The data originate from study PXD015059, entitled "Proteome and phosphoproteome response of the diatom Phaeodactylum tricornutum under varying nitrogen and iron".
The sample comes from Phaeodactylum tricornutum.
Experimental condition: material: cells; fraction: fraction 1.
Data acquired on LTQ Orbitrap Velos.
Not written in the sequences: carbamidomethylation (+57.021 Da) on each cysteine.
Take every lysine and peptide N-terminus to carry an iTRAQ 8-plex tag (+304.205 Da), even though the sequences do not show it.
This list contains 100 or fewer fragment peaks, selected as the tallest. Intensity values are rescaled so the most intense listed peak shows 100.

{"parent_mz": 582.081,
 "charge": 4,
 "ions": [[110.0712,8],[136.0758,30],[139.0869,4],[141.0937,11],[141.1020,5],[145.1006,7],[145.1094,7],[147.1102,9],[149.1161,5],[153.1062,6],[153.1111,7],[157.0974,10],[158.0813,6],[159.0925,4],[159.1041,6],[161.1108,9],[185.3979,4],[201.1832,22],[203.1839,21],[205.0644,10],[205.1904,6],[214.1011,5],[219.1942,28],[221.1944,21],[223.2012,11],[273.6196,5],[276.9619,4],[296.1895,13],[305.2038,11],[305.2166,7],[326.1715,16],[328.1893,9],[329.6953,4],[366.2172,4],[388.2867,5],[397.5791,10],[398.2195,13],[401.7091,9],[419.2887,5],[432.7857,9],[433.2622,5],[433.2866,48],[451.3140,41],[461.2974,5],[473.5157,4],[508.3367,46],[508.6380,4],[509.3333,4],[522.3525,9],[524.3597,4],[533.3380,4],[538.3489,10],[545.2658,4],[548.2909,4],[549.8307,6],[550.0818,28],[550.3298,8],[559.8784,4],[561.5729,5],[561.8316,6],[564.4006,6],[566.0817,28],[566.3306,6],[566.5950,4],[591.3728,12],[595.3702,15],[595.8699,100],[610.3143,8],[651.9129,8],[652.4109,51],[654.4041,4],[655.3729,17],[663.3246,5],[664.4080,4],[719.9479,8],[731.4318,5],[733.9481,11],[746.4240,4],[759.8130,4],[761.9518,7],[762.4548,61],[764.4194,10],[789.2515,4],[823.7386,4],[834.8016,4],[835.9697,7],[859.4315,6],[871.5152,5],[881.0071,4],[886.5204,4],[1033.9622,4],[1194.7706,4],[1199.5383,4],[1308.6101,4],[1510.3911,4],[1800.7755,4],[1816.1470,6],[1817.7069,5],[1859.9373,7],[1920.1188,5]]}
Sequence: QKPIDLYGM[Oxidation]M[Oxidation]GK
Probability: 0.99
Competing matches: n/a
Modified residues: oxidation on M9 and oxidation on M10; Chemical formula: C82[13C]21H173N24[15N]3O28S2; Calculated monoisotopic mass: 2324.3000 Da; Cleavages seen: 10 of 11; Observed mass: 2324.295 Da
Fragment ions:
136.0758,Y immonium
205.0644,int(GM[Oxidation])
296.1895,y3-CH4SO^2+
305.2166,cleaved tag
326.1715,int(PID)
328.1893,y3^2+
401.7091,y4^2+
433.2622,b1
433.2866,b2^2+
451.3140,y1
508.3367,y2
509.3333,y2 isotope
538.3489,b4^2+
566.0817,p-CH4SO^4+
566.3306,p-CH4SO^4+ isotope
591.3728,y3-CH4SO
595.8699,b5^2+
652.4109,b6^2+
655.3729,y3
733.9481,b7^2+
762.4548,b8^2+
835.9697,b9^2+
859.4315,y5